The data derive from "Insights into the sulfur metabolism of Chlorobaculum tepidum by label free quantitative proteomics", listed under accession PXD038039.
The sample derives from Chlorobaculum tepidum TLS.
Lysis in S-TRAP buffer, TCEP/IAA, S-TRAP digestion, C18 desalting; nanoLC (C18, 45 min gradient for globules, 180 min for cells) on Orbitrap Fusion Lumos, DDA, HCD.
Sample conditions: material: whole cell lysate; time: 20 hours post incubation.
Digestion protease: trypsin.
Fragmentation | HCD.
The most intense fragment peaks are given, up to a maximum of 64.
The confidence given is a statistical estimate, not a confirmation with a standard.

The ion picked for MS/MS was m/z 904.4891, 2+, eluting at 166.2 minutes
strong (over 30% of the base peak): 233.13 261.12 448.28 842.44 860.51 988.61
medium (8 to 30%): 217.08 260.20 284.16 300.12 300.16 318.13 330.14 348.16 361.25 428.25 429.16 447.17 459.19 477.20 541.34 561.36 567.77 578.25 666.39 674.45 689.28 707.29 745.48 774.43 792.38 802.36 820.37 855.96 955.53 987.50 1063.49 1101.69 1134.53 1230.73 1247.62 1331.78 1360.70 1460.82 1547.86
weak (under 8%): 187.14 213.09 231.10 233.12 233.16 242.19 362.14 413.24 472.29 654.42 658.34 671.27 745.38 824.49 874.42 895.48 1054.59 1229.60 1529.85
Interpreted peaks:
a2	233.13
y9	988.61
b2	261.12
y8	860.51
y4	448.28
b6	707.29
y10	1101.69
b3	348.16
y12	1331.78
b4	477.20
y14^2	774.43
b10	1134.53
b7	820.37
y14	1547.86
y3	361.25
y15^2	855.96
y2	260.20
b11	1247.62
b6-H2O	689.28
y11	1230.73
y5	561.36
int(IKDA)	428.25
int(DAI)	300.16
y7	745.48
b4-H2O	459.19
b5	578.25
y13	1460.82
int(SE)	217.08
b10^2	567.77
y12^2	666.39
int(SETE)	447.17
a7	792.38
y6	674.45
b7-H2O	802.36
int(SET)	318.13
b3-H2O	330.14
b9	1063.49
int(SET-H2O)	300.12
b12	1360.70
prec-H2O^2	895.48
int(ET)	231.10
int(DAII)	413.24
int(ET-H2O)	213.09
y14-H2O	1529.85
b11-H2O	1229.60
y2-H2O	242.19
Interpretation: PYSETEIKDAIISTIK - 0.99
Mods: none
Molecular formula: C81H134N18O28
Monoisotopic mass: 1806.9615 Da
Mass error: +1.2 ppm
Bonds covered: 14 of 15
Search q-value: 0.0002
Protein match: Branched-chain-amino-acid aminotransferase (ilvE, Q8KC21)
Residues: 71-86
Precursor neutral mass: 1806.964 Da
Cleavage: one end was not made by the enzyme
Order taken from the database: I15-K16